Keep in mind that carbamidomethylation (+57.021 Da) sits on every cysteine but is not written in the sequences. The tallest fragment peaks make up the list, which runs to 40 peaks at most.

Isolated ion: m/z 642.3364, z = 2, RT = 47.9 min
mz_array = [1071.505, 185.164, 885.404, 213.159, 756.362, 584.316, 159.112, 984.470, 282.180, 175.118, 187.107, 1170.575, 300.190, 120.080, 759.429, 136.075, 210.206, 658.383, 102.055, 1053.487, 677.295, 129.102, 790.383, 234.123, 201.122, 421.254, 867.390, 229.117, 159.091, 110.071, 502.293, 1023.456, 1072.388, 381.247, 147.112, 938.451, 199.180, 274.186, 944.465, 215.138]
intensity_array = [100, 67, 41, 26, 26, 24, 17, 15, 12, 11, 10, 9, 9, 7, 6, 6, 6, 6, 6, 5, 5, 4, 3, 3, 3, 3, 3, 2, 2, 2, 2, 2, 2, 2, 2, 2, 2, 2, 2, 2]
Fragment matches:
| m/z | ion |
|---|---|
| 102.055 | imm(E) |
| 120.080 | imm(F) |
| 136.075 | imm(Y) |
| 159.112 | internal VS-CO |
| 175.118 | y1 |
| 185.164 | a2 |
| 187.107 | internal VS |
| 201.122 | internal VE-CO |
| 213.159 | b2 |
| 229.117 | internal VE |
| 274.186 | y2 |
| 282.180 | b3-H2O |
| 300.190 | b3 |
| 381.247 | b4-H2O |
| 421.254 | y3 |
| 584.316 | y4 |
| 756.362 | y6 |
| 867.390 | y7-H2O |
| 885.404 | y7 |
| 984.470 | y8 |
| 1053.487 | y9-H2O |
| 1071.505 | y9 |
| 1170.575 | y10 |
Assignment: IVSVEGDYFVR
Confidence: 99%
Formula: C59H90N14O18
Theoretical neutral mass: 1282.6558 Da
Precursor error: +1.9 ppm
Intensity explained: 88%
Bonds covered: 9 of 10
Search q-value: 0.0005
Specificity: one end was not made by the enzyme

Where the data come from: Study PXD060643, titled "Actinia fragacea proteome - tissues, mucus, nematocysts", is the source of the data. Organism(s): Actinia fragacea. Conditions of this sample: extract: SDT buffer protein extract, trypsin digest. The peptides come from proteins digested with trypsin. Instrument used: Q Exactive HF.